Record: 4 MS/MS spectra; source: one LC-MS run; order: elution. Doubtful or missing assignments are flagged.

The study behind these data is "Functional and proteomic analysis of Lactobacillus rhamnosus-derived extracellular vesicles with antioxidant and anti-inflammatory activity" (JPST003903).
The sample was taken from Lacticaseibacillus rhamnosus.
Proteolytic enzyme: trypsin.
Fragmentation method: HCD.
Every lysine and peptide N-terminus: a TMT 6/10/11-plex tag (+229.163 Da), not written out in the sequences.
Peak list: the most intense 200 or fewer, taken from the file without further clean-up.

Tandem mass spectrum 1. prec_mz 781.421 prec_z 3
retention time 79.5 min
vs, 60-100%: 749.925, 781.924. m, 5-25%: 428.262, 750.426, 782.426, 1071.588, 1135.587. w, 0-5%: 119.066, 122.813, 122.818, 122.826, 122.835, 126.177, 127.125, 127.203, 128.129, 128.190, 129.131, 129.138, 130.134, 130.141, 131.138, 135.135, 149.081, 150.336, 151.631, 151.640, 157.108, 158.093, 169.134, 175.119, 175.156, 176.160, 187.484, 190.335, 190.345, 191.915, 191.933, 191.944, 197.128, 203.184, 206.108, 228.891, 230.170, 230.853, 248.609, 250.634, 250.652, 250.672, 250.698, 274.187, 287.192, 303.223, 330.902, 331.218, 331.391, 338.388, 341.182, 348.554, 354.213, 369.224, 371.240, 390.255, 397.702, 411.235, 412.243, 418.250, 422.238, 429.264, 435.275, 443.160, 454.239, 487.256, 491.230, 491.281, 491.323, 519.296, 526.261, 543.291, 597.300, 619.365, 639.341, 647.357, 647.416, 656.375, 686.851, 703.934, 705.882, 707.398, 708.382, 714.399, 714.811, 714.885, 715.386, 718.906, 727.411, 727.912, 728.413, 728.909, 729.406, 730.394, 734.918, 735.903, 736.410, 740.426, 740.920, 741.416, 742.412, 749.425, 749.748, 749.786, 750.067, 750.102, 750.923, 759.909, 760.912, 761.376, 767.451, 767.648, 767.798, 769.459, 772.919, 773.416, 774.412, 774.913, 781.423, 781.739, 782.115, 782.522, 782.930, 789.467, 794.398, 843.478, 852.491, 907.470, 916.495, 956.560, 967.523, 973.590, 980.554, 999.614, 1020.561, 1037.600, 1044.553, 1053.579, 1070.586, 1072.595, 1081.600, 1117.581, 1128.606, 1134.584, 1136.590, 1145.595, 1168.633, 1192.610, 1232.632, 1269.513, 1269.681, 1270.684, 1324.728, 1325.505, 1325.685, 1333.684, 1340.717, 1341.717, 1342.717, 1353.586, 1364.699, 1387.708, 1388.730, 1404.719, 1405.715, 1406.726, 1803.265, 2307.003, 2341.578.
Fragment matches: 127.125 (reporter ion), 128.129 (reporter ion), 129.131 (reporter ion), 129.138 (reporter ion), 130.134 (reporter ion), 130.141 (reporter ion), 131.138 (reporter ion), 157.108 (y1-H2O), 158.093 (y1-NH3), 175.119 (y1), 230.170 (cleaved tag), 303.223 (a1), 331.218 (b1), 781.423 (precursor^3+), 907.470 (b6), 1020.561 (b7)
Rank 1: TQDYVALM(ox)DELKTGQR - 55%

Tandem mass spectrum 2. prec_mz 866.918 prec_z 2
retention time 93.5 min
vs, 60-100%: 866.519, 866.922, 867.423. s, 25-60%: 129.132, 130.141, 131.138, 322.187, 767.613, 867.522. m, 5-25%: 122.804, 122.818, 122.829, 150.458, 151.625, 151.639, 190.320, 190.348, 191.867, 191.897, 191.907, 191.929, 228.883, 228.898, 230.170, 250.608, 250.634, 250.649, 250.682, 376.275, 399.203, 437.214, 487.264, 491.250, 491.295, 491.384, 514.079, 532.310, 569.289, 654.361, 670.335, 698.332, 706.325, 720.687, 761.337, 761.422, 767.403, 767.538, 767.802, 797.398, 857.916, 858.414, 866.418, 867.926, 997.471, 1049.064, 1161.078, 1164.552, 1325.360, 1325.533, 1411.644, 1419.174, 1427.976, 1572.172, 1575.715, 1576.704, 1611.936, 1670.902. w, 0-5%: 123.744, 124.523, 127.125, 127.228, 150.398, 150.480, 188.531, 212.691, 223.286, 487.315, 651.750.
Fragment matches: 127.125 (reporter ion), 129.132 (reporter ion), 130.141 (reporter ion), 131.138 (reporter ion), 230.170 (cleaved tag), 322.187 (y2), 437.214 (y3), 569.289 (b3), 670.335 (a4), 698.332 (b4), 706.325 (b11^2+), 797.398 (b5), 857.916 (precursor-H2O^2+), 858.414 (precursor-H2O^2+ isotope), 866.922 (precursor^2+), 867.423 (precursor^2+ isotope), 867.926 (precursor^2+ 2nd isotope), 997.471 (b7), 1164.552 (y10), 1411.644 (b11)
Rank 1: SHDEVAELADDFR - 70%

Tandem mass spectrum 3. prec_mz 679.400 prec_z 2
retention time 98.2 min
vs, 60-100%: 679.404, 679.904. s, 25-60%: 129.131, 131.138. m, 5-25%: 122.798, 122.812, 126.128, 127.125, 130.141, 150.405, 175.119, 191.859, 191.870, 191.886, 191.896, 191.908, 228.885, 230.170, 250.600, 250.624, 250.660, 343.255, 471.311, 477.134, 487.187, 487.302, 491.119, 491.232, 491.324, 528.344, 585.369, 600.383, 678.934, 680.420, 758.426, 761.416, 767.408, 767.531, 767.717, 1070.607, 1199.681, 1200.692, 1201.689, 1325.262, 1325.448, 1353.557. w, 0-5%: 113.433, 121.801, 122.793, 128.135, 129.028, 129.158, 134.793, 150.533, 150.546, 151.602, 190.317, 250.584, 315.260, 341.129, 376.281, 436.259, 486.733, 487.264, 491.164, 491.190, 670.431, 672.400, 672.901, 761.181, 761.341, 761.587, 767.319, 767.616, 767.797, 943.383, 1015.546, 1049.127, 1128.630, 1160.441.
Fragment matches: 126.128 (reporter ion), 127.125 (reporter ion), 128.135 (reporter ion), 129.131 (reporter ion), 130.141 (reporter ion), 131.138 (reporter ion), 175.119 (y1), 230.170 (cleaved tag), 315.260 (a1), 343.255 (b1), 471.311 (b2), 487.302 (y4), 600.383 (y5), 679.404 (precursor^2+), 679.904 (precursor^2+ isotope), 758.426 (b5), 1015.546 (y9), 1070.607 (b8)
Rank 1: LQTADLAQLR - 65%

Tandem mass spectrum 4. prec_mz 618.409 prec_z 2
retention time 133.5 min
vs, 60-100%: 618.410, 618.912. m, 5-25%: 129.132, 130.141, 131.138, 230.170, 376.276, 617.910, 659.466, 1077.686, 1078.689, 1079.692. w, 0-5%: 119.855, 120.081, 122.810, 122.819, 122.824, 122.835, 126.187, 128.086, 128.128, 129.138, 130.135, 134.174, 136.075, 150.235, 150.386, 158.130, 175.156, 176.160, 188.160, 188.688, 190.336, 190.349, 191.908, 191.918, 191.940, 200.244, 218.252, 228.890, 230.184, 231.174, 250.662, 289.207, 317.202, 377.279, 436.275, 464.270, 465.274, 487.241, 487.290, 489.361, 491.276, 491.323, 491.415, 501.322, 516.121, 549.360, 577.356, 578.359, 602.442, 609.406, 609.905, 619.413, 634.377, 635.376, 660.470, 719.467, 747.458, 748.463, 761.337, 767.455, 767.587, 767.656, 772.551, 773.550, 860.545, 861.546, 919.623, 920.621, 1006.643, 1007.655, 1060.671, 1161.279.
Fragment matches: 120.081 (imm. F), 128.128 (reporter ion), 129.132 (reporter ion), 129.138 (reporter ion), 130.135 (reporter ion), 130.141 (reporter ion), 131.138 (reporter ion), 230.170 (cleaved tag), 231.174 (cleaved tag isotope), 289.207 (a1), 317.202 (b1), 376.276 (y1), 377.279 (y1 isotope), 436.275 (a2), 464.270 (b2), 465.274 (b2 isotope), 489.361 (y2), 549.360 (a3), 577.356 (b3), 578.359 (b3 isotope), 602.442 (y3), 609.406 (precursor-H2O^2+), 609.905 (precursor-H2O^2+ isotope), 618.410 (precursor^2+), 618.912 (precursor^2+ isotope), 619.413 (precursor^2+ 2nd isotope), 634.377 (b4), 635.376 (b4 isotope), 659.466 (y4), 660.470 (y4 isotope), 719.467 (a5), 747.458 (b5), 748.463 (b5 isotope), 772.551 (y5), 773.550 (y5 isotope), 860.545 (b6), 861.546 (b6 isotope), 919.623 (y6), 920.621 (y6 isotope)
Rank 1: SFIGLLK - 95%
Formula: C54[13C]8H104N10[15N]2O13; Share of listed intensity explained: 80%; Cleavages seen: 6 of 6; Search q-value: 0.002